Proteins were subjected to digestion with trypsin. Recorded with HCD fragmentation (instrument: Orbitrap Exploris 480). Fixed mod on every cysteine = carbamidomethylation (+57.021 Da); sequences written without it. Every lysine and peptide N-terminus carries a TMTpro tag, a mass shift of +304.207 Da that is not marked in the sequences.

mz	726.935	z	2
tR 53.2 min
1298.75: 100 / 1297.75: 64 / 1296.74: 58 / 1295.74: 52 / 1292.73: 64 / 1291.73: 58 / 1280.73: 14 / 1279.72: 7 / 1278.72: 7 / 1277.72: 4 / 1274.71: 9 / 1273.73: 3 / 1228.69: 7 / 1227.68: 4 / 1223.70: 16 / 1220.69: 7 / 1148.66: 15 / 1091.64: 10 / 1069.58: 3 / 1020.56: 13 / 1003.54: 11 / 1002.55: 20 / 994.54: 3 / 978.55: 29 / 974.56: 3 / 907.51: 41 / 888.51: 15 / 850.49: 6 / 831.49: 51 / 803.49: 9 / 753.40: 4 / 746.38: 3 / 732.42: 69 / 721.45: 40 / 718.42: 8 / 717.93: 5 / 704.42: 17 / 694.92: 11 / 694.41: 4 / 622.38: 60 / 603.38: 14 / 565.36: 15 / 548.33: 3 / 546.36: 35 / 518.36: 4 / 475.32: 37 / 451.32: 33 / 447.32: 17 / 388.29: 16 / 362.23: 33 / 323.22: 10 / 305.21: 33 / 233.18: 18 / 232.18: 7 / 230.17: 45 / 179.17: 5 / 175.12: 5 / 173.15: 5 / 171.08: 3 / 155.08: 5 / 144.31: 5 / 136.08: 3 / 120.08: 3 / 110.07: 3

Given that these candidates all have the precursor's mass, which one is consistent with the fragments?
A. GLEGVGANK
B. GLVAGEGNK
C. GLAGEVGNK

Final answer: C, GLAGEVGNK. Per candidate, the matched b and y ions number 8 for A, 10 for B and 16 for C.

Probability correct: 99%
Ions assigned: 732.42 is b5+ | 622.38 is y3+ | 831.49 is b6+ | 907.51 is y6+ | 721.45 is y4+ | 475.32 is b2+ | 546.36 is b3+ | 451.32 is y1+ | 305.21 is tag ion | 362.23 is b1+ | 978.55 is y7+ | 1002.55 is b8+ | 704.42 is y4-NH3+ | 447.32 is a2+ | 888.51 is b7+ | 565.36 is y2+ | 603.38 is b4+ | 1091.64 is y8+ | 803.49 is a6+ | 718.42 is precursor-NH3++ | 850.49 is y5+ | 717.93 is precursor-H2O++ | 518.36 is a3+ | 974.56 is a8+ | 548.33 is y2-NH3+